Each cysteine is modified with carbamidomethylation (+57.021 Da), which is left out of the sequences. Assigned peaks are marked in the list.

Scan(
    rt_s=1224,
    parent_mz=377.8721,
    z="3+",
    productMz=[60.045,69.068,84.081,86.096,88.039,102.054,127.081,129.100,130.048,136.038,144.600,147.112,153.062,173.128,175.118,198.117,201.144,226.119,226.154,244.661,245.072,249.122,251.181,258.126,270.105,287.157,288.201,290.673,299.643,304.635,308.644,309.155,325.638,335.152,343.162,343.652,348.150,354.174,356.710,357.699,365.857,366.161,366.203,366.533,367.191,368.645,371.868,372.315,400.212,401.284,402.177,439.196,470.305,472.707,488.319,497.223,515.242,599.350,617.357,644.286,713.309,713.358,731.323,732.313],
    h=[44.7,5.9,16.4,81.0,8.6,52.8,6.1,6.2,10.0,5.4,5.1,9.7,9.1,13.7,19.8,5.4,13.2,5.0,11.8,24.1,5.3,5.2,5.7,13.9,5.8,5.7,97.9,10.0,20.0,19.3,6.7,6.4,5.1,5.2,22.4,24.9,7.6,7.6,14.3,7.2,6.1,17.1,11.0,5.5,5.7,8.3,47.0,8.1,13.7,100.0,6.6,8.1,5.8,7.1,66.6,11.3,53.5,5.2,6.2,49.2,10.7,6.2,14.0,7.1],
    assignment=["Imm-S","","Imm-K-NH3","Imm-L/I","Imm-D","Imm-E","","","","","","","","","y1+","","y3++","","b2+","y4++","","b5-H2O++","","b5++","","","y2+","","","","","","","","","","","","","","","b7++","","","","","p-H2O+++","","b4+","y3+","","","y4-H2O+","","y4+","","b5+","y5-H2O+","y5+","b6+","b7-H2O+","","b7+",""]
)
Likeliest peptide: KPSSDESLLR - 0.99
Formula: C47H82N14O18; Precursor error: +1.2 ppm; Bonds covered: 7 of 9; From protein: Mitochondrial glycoprotein (L484_009891, W9S1Z5); Residues: 67-76; Precursor neutral mass: 1130.594 Da

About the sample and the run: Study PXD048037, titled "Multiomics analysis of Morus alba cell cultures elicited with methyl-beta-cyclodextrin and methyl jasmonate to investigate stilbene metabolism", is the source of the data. The sample under study is from Morus alba. Experimental condition: material: suspension culture cells; extract: total protein, phenol extraction, tryptic digest. Enzyme used for proteolysis: trypsin. MS/MS on 6550 iFunnel Q-TOF LC/MS, fragmentation by CID.